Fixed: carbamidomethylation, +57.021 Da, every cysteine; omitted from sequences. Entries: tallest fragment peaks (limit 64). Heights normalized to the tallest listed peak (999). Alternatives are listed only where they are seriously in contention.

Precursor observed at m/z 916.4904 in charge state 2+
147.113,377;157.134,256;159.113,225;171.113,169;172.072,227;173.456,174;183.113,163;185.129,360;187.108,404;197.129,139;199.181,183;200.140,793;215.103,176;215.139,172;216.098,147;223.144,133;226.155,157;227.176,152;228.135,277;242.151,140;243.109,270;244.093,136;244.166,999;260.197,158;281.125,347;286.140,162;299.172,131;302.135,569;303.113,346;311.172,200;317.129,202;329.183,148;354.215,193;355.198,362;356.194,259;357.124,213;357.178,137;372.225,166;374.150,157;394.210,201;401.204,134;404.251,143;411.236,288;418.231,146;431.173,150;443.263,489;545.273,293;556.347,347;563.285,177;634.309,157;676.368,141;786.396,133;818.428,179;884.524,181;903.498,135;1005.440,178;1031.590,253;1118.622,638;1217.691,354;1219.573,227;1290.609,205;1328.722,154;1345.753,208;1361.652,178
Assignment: IANGMQVSFNTLIAQPK, probability 0.99
Mods: none
Error: +0.0 ppm
Explained intensity: 47%
Species: Fusobacterium nucleatum
Precursor neutral mass: 1830.966 Da
Assigned peaks:
y1 147.113
a2 157.134
b2 185.129
y2-H2O 226.155
ANG internal 243.109
y2 244.166
b3 299.172
NGM internal 303.113
NTL-H2O internal 311.172
GMQ internal 317.129
NTL internal 329.183
y3-H2O 354.215
y3-NH3 355.198
b4 356.194
y3 372.225
ANGM internal 374.150
NGMQ internal 431.173
y4 443.263
y5 556.347
y8 884.524
y9 1031.590
y10 1118.622
y11 1217.691
y12-NH3 1328.722
y12 1345.753

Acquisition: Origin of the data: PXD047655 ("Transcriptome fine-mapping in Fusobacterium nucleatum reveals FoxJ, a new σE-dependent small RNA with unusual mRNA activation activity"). Species of origin: Fusobacterium nucleatum subsp. nucleatum ATCC 23726. Sample details: strain: ATCC 23726; material: cells; genome: NZ_CP028109.1. Protein cleavage by trypsin. Instrument: Orbitrap Fusion, HCD.